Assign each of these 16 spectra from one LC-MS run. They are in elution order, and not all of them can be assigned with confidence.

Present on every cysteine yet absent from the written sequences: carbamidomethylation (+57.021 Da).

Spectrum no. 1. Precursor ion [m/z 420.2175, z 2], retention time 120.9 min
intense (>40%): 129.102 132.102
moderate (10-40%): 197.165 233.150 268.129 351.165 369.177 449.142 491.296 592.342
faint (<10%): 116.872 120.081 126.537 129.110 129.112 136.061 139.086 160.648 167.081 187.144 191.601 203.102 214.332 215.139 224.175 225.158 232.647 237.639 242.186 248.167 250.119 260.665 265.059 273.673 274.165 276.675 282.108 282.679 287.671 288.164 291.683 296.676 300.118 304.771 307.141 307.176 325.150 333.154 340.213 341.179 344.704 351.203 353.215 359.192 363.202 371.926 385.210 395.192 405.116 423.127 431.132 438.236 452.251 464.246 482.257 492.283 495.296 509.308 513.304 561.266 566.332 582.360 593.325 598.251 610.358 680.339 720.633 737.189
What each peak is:
y1: 132.102
y2-H2O: 215.139
b2-H2O: 224.175
b2-NH3: 225.158
y2: 233.150
b2: 242.186
b5-H3PO4: 509.308
y5: 598.251
b6-H3PO4: 610.358
Proposed peptide: KLPS(+79.97)TTL (confidence 80%) or KLPST(+79.97)TL (confidence 15%)
The peaks do not settle the modification site.

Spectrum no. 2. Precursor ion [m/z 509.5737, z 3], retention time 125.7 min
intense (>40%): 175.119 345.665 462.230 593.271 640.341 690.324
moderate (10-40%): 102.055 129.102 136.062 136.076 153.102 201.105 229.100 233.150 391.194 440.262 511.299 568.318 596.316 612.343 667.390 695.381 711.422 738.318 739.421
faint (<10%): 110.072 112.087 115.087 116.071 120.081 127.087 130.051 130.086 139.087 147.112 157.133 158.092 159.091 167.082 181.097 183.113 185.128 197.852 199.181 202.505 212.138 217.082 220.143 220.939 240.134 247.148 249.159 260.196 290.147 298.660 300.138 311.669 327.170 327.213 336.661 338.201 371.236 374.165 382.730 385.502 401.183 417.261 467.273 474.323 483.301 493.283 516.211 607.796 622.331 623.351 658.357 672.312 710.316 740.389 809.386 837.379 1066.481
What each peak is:
imm E: 102.055
imm R-NH3: 112.087
b2-NH3 2+: 127.087
y1-NH3: 158.092
y1: 175.119
PM-CO internal: 201.105
TD internal: 217.082
PM internal: 229.100
y2: 290.147
PMA internal: 300.138
y6-H2O 2+: 336.661
y6 2+: 345.665
b3: 371.236
y3-NH3: 374.165
y3: 391.194
PMAT internal: 401.183
b4-H3PO4: 440.262
y4: 462.230
b5-H3PO4: 511.299
PMATD internal: 516.211
y5: 593.271
b6-H3PO4: 640.341
y6-H2O: 672.312
y6: 690.324
b6: 738.318
a7: 809.386
b7: 837.379
Proposed peptide: RLTS(+79.97)AEVPMATDR (confidence 90%) or RLT(+79.97)SAEVPMATDR (confidence 5%)
The peaks do not settle the modification site.

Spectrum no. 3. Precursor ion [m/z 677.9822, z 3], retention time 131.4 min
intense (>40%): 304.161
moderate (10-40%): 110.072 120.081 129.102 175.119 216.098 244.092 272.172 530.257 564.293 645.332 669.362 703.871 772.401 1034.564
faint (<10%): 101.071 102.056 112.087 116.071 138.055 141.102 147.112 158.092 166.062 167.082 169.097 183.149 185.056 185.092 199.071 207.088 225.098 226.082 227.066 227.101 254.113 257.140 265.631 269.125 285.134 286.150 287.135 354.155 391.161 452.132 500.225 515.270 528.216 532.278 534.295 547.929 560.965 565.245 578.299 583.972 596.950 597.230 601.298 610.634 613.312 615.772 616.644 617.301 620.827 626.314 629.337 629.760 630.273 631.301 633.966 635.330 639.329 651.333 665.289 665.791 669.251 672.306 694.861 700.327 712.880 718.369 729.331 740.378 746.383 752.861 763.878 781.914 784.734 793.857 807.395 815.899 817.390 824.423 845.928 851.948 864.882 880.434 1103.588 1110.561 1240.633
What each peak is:
imm E: 102.056
imm H: 110.072
imm R-NH3: 112.087
imm F: 120.081
y1-NH3: 158.092
PS-H2O internal: 167.082
y1: 175.119
PS internal: 185.092
a2: 216.098
b2-H2O: 226.082
b2-NH3: 227.066
b2: 244.092
FH-CO internal: 257.140
FH internal: 285.134
y2-H2O: 286.150
y2-NH3: 287.135
y2: 304.161
b3: 391.161
FHS(+79.97) internal: 452.132
a4: 500.225
b4: 528.216
y14 3+: 547.929
y10 2+: 564.293
y15 3+: 596.950
y12 2+: 669.362
parent-NH3 3+: 672.306
y6: 700.327
y13-H3PO4 2+: 703.871
y13 2+: 752.861
y14-H3PO4 2+: 772.401
b15-H3PO4 2+: 815.899
y15-H3PO4 2+: 845.928
b15 2+: 864.882
y10-NH3: 1110.561
Proposed peptide: NEFHS(+79.97)PIGLTRPSPDER (confidence 99%)

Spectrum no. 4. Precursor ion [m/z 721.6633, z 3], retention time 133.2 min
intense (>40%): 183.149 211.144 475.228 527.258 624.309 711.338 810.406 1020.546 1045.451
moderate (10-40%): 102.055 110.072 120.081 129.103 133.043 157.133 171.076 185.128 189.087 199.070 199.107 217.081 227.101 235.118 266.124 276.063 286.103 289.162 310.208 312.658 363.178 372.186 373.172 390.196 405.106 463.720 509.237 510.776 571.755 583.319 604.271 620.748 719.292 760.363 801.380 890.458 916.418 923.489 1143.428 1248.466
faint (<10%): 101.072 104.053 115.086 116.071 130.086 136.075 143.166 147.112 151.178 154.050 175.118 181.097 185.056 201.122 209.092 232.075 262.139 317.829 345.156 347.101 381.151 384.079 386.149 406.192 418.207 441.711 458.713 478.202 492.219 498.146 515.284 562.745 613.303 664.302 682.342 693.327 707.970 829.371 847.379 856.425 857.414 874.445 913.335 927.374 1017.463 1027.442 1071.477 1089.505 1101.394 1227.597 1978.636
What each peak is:
imm Q: 101.072
imm E: 102.055
imm H: 110.072
imm F: 120.081
y1-H2O: 129.103
y1-NH3: 130.086
y1: 147.112
PL-CO internal: 183.149
a2: 189.087
b2-H2O: 199.070
EP-CO internal: 199.107
EP-H2O internal: 209.092
PL internal: 211.144
b2: 217.081
EP internal: 227.101
PH internal: 235.118
y2: 262.139
HQ internal: 266.124
b3-H3PO4: 286.103
y5 2+: 312.658
PHQ internal: 363.178
y3-H2O: 372.186
y3-NH3: 373.172
HQD internal: 381.151
b3: 384.079
y3: 390.196
b8-H3PO4 2+: 458.713
PHQD internal: 478.202
y4-H2O: 509.237
y9 2+: 510.776
y4: 527.258
b10-H3PO4 2+: 571.755
b10 2+: 620.748
y5: 624.309
y6-H2O: 693.327
y6: 711.338
PFRETE internal: 760.363
y7: 810.406
y15 2+: 890.458
b7: 913.335
b8-H3PO4: 916.418
y8: 923.489
y9: 1020.546
b9-H3PO4: 1045.451
b9: 1143.428
Proposed peptide: SES(+79.97)PFRETEPLVSPHQDK (confidence 98%)

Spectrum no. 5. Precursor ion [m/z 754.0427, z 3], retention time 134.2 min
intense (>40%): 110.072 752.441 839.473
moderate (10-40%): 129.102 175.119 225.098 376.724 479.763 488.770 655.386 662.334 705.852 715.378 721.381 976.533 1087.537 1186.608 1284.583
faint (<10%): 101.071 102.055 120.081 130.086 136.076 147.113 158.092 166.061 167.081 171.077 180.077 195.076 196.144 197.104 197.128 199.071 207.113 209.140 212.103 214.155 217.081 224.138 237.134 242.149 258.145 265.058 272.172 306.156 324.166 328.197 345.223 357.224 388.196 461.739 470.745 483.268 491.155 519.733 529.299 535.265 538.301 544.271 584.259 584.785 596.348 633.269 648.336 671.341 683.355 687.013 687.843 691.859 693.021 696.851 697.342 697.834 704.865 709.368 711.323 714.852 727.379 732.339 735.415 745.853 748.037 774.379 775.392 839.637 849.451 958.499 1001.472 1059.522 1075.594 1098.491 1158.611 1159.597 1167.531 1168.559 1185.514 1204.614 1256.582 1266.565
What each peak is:
imm E: 102.055
imm H: 110.072
y1-NH3: 158.092
y1: 175.119
HS-CO internal: 197.104
SE-H2O internal: 199.071
VH-CO internal: 209.140
PN internal: 212.103
SE internal: 217.081
HS internal: 225.098
VH internal: 237.134
VHS-H2O internal: 306.156
VHS internal: 324.166
y6 2+: 328.197
y3: 345.223
b3: 357.224
y7 2+: 376.724
y9-H2O 2+: 479.763
b5-H3PO4: 483.268
y9 2+: 488.770
b10-H2O 2+: 519.733
y10-H2O 2+: 529.299
y10 2+: 538.301
b11-H3PO4 2+: 544.271
b11-H2O 2+: 584.259
b6-H3PO4: 596.348
y6: 655.386
b13-H3PO4 2+: 662.334
b14-H3PO4 2+: 705.852
b13 2+: 711.323
parent-H3PO4 3+: 721.381
y7-NH3: 735.415
parent-H2O 3+: 748.037
y7: 752.441
y8: 839.473
b10-H3PO4: 958.499
y9: 976.533
y10: 1075.594
b11-H3PO4: 1087.537
b11: 1185.514
b12-H3PO4: 1186.608
a12: 1256.582
b12-H2O: 1266.565
b12: 1284.583
Proposed peptide: LSRGS(+79.97)ISSTSEVHSPPNVGLR (confidence 75%) or LSRGSISS(+79.97)TSEVHSPPNVGLR (confidence 5%) or LSRGSIS(+79.97)STSEVHSPPNVGLR (confidence 5%) or LS(+79.97)RGSISSTSEVHSPPNVGLR (confidence 5%)
The peaks do not settle the modification site.

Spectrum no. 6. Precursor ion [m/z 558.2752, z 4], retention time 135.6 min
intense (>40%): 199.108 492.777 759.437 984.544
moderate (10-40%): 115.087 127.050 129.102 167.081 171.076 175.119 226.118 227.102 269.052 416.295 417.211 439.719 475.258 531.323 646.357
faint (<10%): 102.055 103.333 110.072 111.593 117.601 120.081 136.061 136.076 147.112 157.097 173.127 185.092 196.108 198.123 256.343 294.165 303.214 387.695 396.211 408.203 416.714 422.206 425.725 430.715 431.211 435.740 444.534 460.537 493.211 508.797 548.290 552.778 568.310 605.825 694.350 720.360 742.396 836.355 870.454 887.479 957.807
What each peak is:
imm E: 102.055
PS-CO internal: 157.097
PS-H2O internal: 167.081
b2-H3PO4: 171.076
y1: 175.119
PS internal: 185.092
PQ-CO internal: 198.123
PE-CO internal: 199.108
PQ internal: 226.118
PE internal: 227.102
b2: 269.052
y2: 303.214
y3: 416.295
y7-NH3 2+: 435.740
y8 2+: 492.777
y4: 531.323
y9-H2O 2+: 548.290
PLKDN internal: 568.310
y10 2+: 605.825
y5: 646.357
y6: 759.437
b7: 836.355
y7-NH3: 870.454
y7: 887.479
y8: 984.544
Proposed peptide: TS(+79.97)PLKDNPSPEPQLDDIKR (confidence 95%)

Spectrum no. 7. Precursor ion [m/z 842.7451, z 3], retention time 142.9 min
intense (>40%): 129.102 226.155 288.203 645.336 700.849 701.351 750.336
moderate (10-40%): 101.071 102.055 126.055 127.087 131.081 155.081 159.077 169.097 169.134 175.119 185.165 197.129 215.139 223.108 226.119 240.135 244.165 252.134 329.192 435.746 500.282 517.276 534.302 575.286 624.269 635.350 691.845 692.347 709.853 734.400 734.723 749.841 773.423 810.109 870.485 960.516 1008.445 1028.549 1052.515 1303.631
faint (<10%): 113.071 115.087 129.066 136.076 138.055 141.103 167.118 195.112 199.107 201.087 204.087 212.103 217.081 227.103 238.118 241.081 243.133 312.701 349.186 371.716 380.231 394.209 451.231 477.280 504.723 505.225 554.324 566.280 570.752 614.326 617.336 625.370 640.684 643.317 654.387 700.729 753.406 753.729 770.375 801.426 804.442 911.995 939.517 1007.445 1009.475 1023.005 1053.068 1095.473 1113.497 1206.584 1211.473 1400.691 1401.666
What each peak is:
imm Q: 101.071
a2: 131.081
b2: 159.077
y1: 175.119
b3-H2O: 238.118
PPG internal: 252.134
y2: 288.203
PPGP internal: 349.186
KPPG internal: 380.231
PPAQ internal: 394.209
PKPPG internal: 477.280
y4: 500.282
PPGPPA internal: 517.276
y11-H3PO4 2+: 575.286
y5: 614.326
b7-H2O: 617.336
y11 2+: 624.269
b7: 635.350
y14-H3PO4 2+: 700.849
y6: 701.351
y14 2+: 749.841
y14 2+ isotope: 750.336
y7-H3PO4: 770.375
y21-H3PO4 2+: 1023.005
b11: 1028.549
y10-H3PO4: 1052.515
y12-H3PO4: 1206.584
y13-H3PO4: 1303.631
y14-H3PO4: 1400.691
Proposed peptide: GTPKPPGPPAQPPGPPNAS(+79.97)SNPDLR (confidence 98%)

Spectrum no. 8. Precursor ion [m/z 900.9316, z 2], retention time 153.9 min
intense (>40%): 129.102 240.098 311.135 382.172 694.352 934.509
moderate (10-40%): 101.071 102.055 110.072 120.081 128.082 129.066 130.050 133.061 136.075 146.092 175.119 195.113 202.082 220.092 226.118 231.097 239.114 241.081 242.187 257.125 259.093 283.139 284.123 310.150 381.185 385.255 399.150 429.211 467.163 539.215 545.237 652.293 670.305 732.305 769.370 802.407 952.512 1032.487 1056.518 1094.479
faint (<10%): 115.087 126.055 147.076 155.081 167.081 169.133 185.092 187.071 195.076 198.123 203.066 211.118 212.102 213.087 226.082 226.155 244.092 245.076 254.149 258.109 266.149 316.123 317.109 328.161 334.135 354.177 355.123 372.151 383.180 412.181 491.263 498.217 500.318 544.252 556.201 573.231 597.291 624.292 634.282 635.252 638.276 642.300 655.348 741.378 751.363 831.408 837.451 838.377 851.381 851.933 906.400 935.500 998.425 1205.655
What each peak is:
imm Q: 101.071
imm E: 102.055
a2: 169.133
y1: 175.119
a3: 226.155
b3: 254.149
y3: 385.255
b5: 498.217
b7-H2O: 638.276
a8: 741.378
b8-H2O: 751.363
b8: 769.370
y16-H3PO4 2+: 802.407
y8-H3PO4: 837.451
y7: 838.377
y16 2+: 851.381
parent-H3PO4 2+: 851.933
y9-H3PO4: 934.509
y9: 1032.487
y12-H3PO4: 1205.655
Proposed peptide: VPGEDGTLPPTQGS(+79.97)PLR (confidence 95%)

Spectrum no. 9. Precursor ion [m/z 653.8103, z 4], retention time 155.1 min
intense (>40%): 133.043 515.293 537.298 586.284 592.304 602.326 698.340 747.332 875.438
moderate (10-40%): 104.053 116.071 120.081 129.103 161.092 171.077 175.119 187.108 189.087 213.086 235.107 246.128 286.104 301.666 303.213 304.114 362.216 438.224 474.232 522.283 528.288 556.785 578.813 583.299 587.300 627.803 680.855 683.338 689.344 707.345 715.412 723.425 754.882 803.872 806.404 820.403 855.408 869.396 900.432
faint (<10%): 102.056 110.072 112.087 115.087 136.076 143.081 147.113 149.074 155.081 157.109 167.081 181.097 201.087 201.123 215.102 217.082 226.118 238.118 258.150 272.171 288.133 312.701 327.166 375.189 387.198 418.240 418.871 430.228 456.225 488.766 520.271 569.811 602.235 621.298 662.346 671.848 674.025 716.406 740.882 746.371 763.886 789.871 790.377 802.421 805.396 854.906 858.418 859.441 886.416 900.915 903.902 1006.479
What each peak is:
imm E: 102.056
imm M: 104.053
imm R-NH3: 112.087
imm F: 120.081
y1-H2O: 129.103
imm C(cam): 133.043
y1: 147.113
EA internal: 201.087
LS internal: 201.123
PD internal: 213.086
y4 2+: 258.150
y5 2+: 301.666
y2: 303.213
y3: 418.240
b7 2+: 430.228
y7 2+: 438.224
y4: 515.293
b10-H3PO4 2+: 556.785
b11-H3PO4 2+: 592.304
y5: 602.326
b13-H3PO4 2+: 698.340
y6: 715.412
b13 2+: 747.332
b14-H3PO4 2+: 754.882
b14 2+: 803.872
b15-H3PO4 2+: 820.403
y7-NH3: 858.418
b15 2+: 869.396
y7: 875.438
y8: 1006.479
Proposed peptide: REAFAQRPS(+79.97)SAPDLMCLSPDRK (confidence 50%) or REAFAQRPSS(+79.97)APDLMCLSPDRK (confidence 45%)
The peaks do not settle the modification site.

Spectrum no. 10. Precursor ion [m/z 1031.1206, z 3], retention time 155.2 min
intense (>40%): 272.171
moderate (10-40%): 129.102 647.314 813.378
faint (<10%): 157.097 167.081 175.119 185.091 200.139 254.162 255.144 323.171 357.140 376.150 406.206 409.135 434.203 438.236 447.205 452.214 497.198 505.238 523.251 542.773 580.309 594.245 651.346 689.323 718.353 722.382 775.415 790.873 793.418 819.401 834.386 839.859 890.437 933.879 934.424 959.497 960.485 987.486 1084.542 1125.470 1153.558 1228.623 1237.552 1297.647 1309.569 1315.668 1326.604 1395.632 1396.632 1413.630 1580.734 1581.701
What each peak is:
SP-CO internal: 157.097
SP-H2O internal: 167.081
y1: 175.119
SP internal: 185.091
AK internal: 200.139
y2-H2O: 254.162
y2-NH3: 255.144
y2: 272.171
PGPA internal: 323.171
PSGD internal: 357.140
PYD internal: 376.150
PPATA internal: 438.236
PGPAE internal: 452.214
PGPAEA internal: 523.251
y10 2+: 542.773
y5: 647.314
y6: 718.353
b8: 722.382
b9-H2O: 775.415
y16-H3PO4 2+: 790.873
b9: 793.418
y7: 819.401
y17-H3PO4 2+: 834.386
y16 2+: 839.859
y8: 890.437
b11-H3PO4: 959.497
y9: 987.486
y10: 1084.542
y11-H3PO4: 1153.558
b14-H3PO4: 1228.623
b13-H2O: 1237.552
b14-NH3: 1309.569
b15-H3PO4: 1315.668
b14: 1326.604
b15-H2O: 1395.632
b15-H2O isotope: 1396.632
b15: 1413.630
y16-H3PO4: 1580.734
Proposed peptide: AAKPGPAEAPS(+79.97)PTASPSGDAS(+79.97)PPATAPYDPR (confidence 85%)

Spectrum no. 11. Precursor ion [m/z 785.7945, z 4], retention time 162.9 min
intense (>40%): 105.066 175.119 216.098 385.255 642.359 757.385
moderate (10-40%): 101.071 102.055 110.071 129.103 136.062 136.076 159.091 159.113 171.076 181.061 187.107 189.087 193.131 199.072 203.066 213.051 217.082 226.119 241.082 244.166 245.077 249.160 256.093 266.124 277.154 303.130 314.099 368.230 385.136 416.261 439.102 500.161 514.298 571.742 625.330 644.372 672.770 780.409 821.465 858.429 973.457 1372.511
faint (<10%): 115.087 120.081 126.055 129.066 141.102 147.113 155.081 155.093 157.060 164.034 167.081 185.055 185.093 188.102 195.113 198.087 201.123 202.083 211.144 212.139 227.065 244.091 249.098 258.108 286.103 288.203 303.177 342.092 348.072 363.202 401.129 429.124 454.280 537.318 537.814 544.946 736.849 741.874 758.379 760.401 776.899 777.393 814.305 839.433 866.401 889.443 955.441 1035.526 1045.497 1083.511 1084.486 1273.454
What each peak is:
imm Q: 101.071
imm E: 102.055
imm H: 110.071
imm Y: 136.076
y1: 175.119
SD-H2O internal: 185.055
a2: 188.102
DT-CO internal: 189.087
y3 2+: 193.131
b2-H2O: 198.087
b2-NH3: 199.072
SD internal: 203.066
PL internal: 211.144
b2: 216.098
DT internal: 217.082
DE-H2O internal: 227.065
DQ internal: 244.091
DE internal: 245.077
QE internal: 258.108
QH internal: 266.124
b3-NH3: 286.103
y2: 288.203
b3: 303.130
y3-NH3: 368.230
y3: 385.255
b4-NH3: 401.129
y4: 514.298
y5-NH3: 625.330
y5: 642.359
y6: 757.385
y7: 858.429
y8-H2O: 955.441
y8: 973.457
y9-H2O: 1084.486
Proposed peptide: SQSDLDDQHDYDS(+79.97)VAS(+79.97)DEDTDQEPLR (confidence 55%) or SQSDLDDQHDY(+79.97)DS(+79.97)VASDEDTDQEPLR (confidence 20%) or SQSDLDDQHDY(+79.97)DSVAS(+79.97)DEDTDQEPLR (confidence 10%)
The peaks do not settle the modification site.

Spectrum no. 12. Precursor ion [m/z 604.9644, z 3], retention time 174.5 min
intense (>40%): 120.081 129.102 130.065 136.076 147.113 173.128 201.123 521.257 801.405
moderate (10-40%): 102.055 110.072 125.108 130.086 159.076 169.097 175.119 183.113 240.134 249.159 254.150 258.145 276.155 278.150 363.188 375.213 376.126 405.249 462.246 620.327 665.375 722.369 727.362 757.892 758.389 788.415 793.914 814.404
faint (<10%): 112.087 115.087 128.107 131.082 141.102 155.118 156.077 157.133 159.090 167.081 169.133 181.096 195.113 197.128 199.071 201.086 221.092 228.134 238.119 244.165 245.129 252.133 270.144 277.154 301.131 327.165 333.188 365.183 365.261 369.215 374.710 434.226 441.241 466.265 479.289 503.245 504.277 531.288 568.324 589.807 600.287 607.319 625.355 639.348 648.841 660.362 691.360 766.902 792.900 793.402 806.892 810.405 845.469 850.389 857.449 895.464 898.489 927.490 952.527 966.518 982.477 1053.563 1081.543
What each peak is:
imm E: 102.055
imm R-NH3: 112.087
imm F: 120.081
y1-H2O: 129.102
y1-NH3: 130.086
SA-CO internal: 131.082
PA-CO internal: 141.102
y1: 147.113
SA internal: 159.076
imm W: 159.090
PA internal: 169.097
a2: 173.128
b2-H2O: 183.113
b2: 201.123
a3: 244.165
b3-H2O: 254.150
y2-H2O: 258.145
y2: 276.155
y3: 363.188
AFR internal: 375.213
y4: 434.226
SAFR internal: 462.246
y5-H2O: 503.245
y5: 521.257
y6: 620.327
y12-H3PO4 2+: 648.841
y7: 691.360
y13-H3PO4 2+: 722.369
y14-H3PO4 2+: 757.892
y14-H3PO4 2+ isotope: 758.389
y8: 788.415
y15-H3PO4 2+: 801.405
y15 2+: 850.389
b8-H3PO4: 927.490
Proposed peptide: LSAFRPWS(+79.97)PAVSASEK (confidence 99%)

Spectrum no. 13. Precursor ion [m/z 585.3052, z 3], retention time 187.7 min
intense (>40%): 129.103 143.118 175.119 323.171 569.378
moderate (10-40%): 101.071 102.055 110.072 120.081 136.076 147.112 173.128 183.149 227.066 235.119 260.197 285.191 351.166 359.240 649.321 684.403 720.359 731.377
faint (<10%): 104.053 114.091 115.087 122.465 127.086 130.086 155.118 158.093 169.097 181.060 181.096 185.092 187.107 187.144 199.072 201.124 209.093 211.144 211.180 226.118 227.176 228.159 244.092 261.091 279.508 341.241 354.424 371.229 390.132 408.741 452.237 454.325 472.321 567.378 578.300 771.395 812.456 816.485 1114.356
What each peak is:
imm Q: 101.071
imm H: 110.072
a2: 143.118
y1-NH3: 158.093
y1: 175.119
y5 2+: 285.191
y3: 359.240
y4: 472.321
y5: 569.378
y6: 684.403
b8-H3PO4: 731.377
y7: 812.456
Proposed peptide: GIPHSLS(+79.97)GLQDPIIAR (confidence 45%) or GIPHS(+79.97)LSGLQDPIIAR (confidence 45%)
The peaks do not settle the modification site.

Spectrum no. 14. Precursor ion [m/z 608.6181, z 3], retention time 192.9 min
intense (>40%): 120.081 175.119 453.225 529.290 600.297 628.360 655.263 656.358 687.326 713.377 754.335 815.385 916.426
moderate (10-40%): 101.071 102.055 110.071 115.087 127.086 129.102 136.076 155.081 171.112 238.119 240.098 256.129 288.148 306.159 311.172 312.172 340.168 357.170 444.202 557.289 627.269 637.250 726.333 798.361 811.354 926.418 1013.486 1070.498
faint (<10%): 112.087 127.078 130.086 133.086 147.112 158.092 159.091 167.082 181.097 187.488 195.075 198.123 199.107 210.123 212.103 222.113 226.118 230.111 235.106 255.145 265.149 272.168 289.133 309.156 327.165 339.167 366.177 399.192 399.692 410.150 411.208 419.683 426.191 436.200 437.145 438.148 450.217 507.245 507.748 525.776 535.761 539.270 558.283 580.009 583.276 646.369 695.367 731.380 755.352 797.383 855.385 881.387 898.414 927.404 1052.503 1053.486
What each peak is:
imm Q: 101.071
imm R-NH3: 112.087
imm F: 120.081
GP-CO internal: 127.086
GP internal: 155.081
y1-NH3: 158.092
PT-CO internal: 171.112
y1: 175.119
PT-H2O internal: 181.097
PT internal: 199.107
TQ-H2O internal: 212.103
TQ internal: 230.111
SF internal: 235.106
GPT-H2O internal: 238.119
GPT internal: 256.129
b2: 288.148
y2-NH3: 289.133
y2: 306.159
PTQ-H2O internal: 309.156
PTQ internal: 327.165
b3-H3PO4: 357.170
y6-H2O 2+: 399.192
y3-NH3: 436.200
b4-H3PO4: 444.202
y3: 453.225
y8 2+: 507.245
y8 2+ isotope: 507.748
y9 2+: 535.761
b5-H3PO4: 557.289
y4-NH3: 583.276
y4: 600.297
a5: 627.269
b5-H2O: 637.250
b5: 655.263
b6-H3PO4: 656.358
y5: 687.326
b7-H3PO4: 713.377
a6: 726.333
b6: 754.335
y6-H2O: 797.383
y6-NH3: 798.361
b7: 811.354
y6: 815.385
y7-H2O: 898.414
y7: 916.426
y8: 1013.486
y9-H2O: 1052.503
y9-NH3: 1053.486
y9: 1070.498
Proposed peptide: RMS(+79.97)SLVGPTQSFFMR (confidence 90%) or RMSS(+79.97)LVGPTQSFFMR (confidence 5%)
The peaks do not settle the modification site.

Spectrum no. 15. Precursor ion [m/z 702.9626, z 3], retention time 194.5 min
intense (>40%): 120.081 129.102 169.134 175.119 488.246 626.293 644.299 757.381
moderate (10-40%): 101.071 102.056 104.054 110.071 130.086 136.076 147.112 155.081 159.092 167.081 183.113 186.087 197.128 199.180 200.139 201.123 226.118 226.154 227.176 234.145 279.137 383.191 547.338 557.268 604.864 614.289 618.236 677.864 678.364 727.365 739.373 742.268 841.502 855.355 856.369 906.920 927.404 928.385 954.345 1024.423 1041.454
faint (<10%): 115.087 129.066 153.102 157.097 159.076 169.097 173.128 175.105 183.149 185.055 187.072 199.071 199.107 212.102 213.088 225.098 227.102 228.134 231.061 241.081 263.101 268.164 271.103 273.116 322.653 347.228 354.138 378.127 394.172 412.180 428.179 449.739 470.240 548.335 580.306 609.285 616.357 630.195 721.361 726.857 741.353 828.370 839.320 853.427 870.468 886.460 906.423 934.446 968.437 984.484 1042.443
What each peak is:
imm E: 102.056
y1: 175.119
a2: 199.180
b2: 227.176
y2-NH3: 273.116
y5-H3PO4 2+: 279.137
y6-H3PO4 2+: 322.653
b3: 394.172
y7 2+: 428.179
y4-H2O: 470.240
y4: 488.246
y5-H3PO4: 557.268
y6-H3PO4: 644.299
b7-H3PO4: 741.353
y6: 742.268
y7-H3PO4: 757.381
b7: 839.320
y7: 855.355
b8-H3PO4: 856.369
y8-H3PO4: 870.468
b9-H3PO4: 927.404
b8: 954.345
y8: 968.437
b10-H3PO4: 1041.454
Proposed peptide: LLS(+79.97)SNEDDANILSS(+79.97)PTDR (confidence 70%) or LLSS(+79.97)NEDDANILSS(+79.97)PTDR (confidence 30%)
The peaks do not settle the modification site.

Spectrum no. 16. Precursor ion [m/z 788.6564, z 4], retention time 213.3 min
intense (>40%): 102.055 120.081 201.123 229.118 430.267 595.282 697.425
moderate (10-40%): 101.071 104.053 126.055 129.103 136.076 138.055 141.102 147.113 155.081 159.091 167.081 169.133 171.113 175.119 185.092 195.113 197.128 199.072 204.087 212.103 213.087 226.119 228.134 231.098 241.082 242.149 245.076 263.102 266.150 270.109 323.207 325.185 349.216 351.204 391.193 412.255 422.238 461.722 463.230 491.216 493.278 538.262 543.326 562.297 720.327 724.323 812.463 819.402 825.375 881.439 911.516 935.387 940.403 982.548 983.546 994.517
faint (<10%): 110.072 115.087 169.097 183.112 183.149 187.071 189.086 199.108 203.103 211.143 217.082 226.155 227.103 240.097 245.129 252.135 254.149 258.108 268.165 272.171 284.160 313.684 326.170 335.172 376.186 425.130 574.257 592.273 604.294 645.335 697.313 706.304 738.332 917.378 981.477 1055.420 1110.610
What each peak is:
imm Q: 101.071
a1: 102.055
y1-H2O: 129.103
y1: 147.113
b2: 187.071
b3-H2O: 240.097
VAA internal: 242.149
PGP internal: 252.135
VPG internal: 254.149
b3: 258.108
PSV-H2O internal: 266.150
PVA internal: 268.165
DPG internal: 270.109
PSV internal: 284.160
PVQ internal: 325.185
y7 2+: 349.216
VPGP internal: 351.204
y4-H2O: 412.255
PGPVA internal: 422.238
y4: 430.267
PGPVAA internal: 493.278
y7: 697.425
y9: 911.516
b9-H2O: 917.378
b9: 935.387
y10: 982.548
y20 2+: 983.546
y11: 1110.610
Proposed peptide: EGASS(+79.97)PVQVPGPVAASTEALLQAVDPGLPSVK (confidence 75%) or EGAS(+79.97)SPVQVPGPVAASTEALLQAVDPGLPSVK (confidence 15%)
The peaks do not settle the modification site.

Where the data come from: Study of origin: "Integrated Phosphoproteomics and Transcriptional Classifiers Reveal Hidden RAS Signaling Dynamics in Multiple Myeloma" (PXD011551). organism=Homo sapiens. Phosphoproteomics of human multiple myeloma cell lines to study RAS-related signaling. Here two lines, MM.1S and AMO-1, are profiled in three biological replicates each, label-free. Conditions of this sample: health: multiple myeloma; strain: AMO-1; extract: phosphopeptide enrichment (Fe3+-IMAC). The enzyme used for digestion was trypsin. Instrument: Q Exactive Plus; fragmentation: HCD.